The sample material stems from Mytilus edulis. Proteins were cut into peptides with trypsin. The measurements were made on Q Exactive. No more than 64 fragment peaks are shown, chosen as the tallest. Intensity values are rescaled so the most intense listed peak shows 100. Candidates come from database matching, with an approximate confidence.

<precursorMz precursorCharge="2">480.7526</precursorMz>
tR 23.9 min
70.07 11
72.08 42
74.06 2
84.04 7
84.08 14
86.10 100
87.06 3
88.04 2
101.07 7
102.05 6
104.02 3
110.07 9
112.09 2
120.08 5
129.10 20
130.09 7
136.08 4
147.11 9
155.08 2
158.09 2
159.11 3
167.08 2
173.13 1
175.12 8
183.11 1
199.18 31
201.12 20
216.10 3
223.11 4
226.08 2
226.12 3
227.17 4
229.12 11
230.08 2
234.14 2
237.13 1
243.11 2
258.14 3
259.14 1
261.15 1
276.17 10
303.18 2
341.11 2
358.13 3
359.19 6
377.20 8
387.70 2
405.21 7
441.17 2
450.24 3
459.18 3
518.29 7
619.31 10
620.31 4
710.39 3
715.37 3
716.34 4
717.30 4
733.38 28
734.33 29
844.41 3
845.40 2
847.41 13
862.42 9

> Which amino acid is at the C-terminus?
K (lysine).

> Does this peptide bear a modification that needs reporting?
No reportable modification.

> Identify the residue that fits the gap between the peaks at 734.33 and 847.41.
The gap equals 113.08 and corresponds to leucine or isoleucine (L/I), which has a residue mass of 113.08.

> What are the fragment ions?
147.11: y1
377.20: y3
734.33: y6
847.41: y7
227.17: b2
129.10: y1-H2O
130.09: y1-NH3
258.14: y2-H2O
359.19: y3-H2O
717.30: y6-NH3
199.18: a2
201.12: internal-LD-CO
229.12: internal-LD
230.08: internal-DN
243.11: internal-NQ
358.13: internal-DNQ
459.18: internal-DNQT
74.06: imm(T)
84.04: imm(E-H2O)
84.08: imm(K-NH3)
86.10: imm(L/I)
87.06: imm(N)
88.04: imm(D)
101.07: imm(Q)
102.05: imm(E)

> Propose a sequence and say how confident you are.
LLDNQTEK
Posterior probability: 98%

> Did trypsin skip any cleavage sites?
None present.

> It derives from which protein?
DUF7802 domain-containing protein (MEDL_52675, A0A8S3U8Y9), residues 193 to 200.

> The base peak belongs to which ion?
Identity of m/z 86.10: imm(L/I) - the immonium ion of leucine or isoleucine.